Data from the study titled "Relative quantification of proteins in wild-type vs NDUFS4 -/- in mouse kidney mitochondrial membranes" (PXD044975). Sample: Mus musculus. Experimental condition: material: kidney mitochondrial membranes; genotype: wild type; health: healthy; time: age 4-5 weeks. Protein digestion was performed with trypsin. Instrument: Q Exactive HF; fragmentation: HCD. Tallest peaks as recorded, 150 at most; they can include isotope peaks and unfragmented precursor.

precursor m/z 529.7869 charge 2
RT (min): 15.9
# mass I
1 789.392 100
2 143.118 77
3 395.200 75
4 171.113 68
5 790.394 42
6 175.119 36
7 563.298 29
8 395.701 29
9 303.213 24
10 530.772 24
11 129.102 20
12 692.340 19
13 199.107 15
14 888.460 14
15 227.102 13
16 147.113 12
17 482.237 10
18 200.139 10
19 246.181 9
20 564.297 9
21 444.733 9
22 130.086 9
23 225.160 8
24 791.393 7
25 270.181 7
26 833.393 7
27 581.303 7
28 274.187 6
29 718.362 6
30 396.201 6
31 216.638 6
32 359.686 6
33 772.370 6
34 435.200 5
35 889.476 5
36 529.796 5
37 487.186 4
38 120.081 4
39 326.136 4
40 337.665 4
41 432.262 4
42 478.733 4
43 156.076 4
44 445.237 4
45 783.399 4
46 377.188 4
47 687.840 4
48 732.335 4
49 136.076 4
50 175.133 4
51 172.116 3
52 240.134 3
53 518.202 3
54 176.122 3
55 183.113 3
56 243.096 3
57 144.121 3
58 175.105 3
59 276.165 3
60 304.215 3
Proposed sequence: AVVPEMEKR
Posterior probability: 99%
Not ruled out: n/a
Elemental formula: C45H79N13O14S
Theoretical neutral mass: 1057.5590 Da
Error: +0.2 ppm
Cleavages seen: 6 of 8
Source protein: Dehydrogenase/reductase SDR family member 4 (Dhrs4, Q99LB2)
Position in protein: 152-160
Protein's organism: Mus musculus
Measured neutral mass: 1057.559 Da
Order taken from the database: A1-V2, M6-E7
Peak identities: 143.12 -> a2; 144.12 -> a2 13C; 171.11 -> b2; 172.12 -> b2 13C; 175.12 -> y1; 176.12 -> y1 13C; 199.11 -> int(PE-CO); 227.10 -> int(PE); 270.18 -> b3; 303.21 -> y2; 304.22 -> y2 13C; 337.67 -> y5-H2O^2; 395.20 -> y6^2; 395.70 -> y6^2 13C; 396.20 -> y6^2 13C2; 444.73 -> y7^2; 445.24 -> y7^2 13C; 487.19 -> int(PEME); 563.30 -> y4; 564.30 -> y4 13C; 692.34 -> y5; 772.37 -> y6-NH3; 789.39 -> y6; 790.39 -> y6 13C; 791.39 -> y6 13C2; 888.46 -> y7